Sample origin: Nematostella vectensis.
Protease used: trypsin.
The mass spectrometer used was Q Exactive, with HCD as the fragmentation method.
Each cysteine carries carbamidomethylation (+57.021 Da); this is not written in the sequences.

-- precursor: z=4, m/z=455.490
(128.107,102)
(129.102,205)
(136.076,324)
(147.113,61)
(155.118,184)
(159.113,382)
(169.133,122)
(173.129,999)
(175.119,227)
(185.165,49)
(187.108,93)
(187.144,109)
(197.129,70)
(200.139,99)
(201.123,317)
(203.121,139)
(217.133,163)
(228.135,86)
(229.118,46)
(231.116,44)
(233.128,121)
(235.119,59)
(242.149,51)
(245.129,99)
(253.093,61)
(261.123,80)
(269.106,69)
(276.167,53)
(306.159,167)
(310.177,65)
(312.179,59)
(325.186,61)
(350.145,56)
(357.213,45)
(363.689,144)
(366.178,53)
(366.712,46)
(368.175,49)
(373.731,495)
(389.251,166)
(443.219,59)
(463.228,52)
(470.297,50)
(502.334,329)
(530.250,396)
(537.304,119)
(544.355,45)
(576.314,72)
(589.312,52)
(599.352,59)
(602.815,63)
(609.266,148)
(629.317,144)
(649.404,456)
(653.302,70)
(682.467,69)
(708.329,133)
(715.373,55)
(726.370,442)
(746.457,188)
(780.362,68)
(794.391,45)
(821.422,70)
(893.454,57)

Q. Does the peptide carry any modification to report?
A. The answer is no.

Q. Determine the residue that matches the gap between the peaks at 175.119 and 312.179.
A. The spacing of 137.060 matches histidine (H), whose residue mass is 137.059.

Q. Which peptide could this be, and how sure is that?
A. SIVMSPHDLLPVSMHR (confident, 99%)

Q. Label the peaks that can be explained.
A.
173.129	a2
175.119	y1
201.123	b2
306.159	y5-H2O^2
312.179	y2
350.145	internal PHD
363.689	y6^2
366.178	internal HDL
443.219	y3
463.228	internal PHDL
530.250	y4
576.314	internal PHDLL
602.815	y10^2
629.317	y5
726.370	y6